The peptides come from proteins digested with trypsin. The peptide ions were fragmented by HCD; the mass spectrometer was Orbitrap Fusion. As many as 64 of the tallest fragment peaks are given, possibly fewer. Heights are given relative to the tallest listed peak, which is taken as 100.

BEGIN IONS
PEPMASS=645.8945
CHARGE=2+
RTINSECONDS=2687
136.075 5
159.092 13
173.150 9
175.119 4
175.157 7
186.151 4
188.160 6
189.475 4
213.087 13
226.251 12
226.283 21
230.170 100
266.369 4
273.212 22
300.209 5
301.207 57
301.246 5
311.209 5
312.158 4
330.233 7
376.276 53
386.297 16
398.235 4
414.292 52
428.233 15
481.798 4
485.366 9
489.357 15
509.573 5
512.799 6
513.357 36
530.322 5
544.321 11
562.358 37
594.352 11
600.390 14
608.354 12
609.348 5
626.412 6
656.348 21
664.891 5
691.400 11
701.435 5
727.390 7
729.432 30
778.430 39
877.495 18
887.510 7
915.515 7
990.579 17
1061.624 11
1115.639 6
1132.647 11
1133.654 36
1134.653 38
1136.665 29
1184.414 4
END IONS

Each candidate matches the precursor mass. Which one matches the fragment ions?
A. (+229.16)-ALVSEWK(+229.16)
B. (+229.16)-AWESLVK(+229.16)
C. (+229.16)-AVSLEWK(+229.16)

Option A. b and y ions matched to peaks: 12 for A, 4 for B and 8 for C.

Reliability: 99%
Fragment assignments: y1 +K(+229.16) 376.276, y2 +W 562.358, y3 +E 691.400, y4 +S 778.430, y5 +V 877.495, y6 +L 990.579, b1 +(+229.16)-A 301.207, b2 +L 414.292, b3 +V 513.357, b4 +S 600.390, b5 +E 729.432, b6 +W 915.515, a1 273.212, a2 386.297, a3 485.366, a5 701.435, immonium W 159.092, tag ion 230.170